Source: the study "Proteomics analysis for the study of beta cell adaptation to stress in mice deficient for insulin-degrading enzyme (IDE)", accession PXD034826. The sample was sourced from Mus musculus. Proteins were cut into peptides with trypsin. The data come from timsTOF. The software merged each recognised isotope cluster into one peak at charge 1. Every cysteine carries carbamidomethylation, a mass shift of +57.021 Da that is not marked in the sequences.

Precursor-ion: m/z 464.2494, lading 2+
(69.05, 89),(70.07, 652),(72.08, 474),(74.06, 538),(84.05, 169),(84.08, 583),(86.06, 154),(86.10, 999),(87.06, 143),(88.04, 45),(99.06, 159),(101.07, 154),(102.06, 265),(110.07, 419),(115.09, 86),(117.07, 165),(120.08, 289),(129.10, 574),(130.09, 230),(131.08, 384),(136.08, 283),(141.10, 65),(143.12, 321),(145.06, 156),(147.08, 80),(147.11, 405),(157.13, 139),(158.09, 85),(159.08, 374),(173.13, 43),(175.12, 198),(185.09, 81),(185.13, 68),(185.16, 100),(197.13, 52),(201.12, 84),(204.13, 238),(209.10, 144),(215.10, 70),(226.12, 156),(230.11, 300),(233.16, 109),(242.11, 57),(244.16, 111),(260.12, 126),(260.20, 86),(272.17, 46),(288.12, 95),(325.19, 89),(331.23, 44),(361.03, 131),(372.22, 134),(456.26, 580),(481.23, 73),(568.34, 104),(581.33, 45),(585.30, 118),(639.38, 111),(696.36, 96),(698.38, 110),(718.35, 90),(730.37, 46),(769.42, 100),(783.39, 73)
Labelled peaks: {"y1 +R": 175.12, "y2 +P": 272.17, "y4 +PS": 456.26, "y5 +E": 585.30, "y6 +L": 698.38, "y7 +A": 769.42, "b2 +SA": 159.08, "b3 +A": 230.11, "y1-17": 158.09, "b4-18": 325.19, "a2": 131.08, "imm. P": 70.07, "imm. E-18": 84.05, "imm. L/I": 86.10, "imm. E": 102.06}
Leading candidate: SAALEPSPR
Estimated confidence: 99%
Other candidates: none close
Mods: none
Mass error: +2.3 ppm
Backbone bonds with an ion: 6 of 8
From protein: Protein ABHD15 (Abhd15, Q5F2F2)
Position in protein: 81-89
Order taken from the database: S1-A2, P6-S7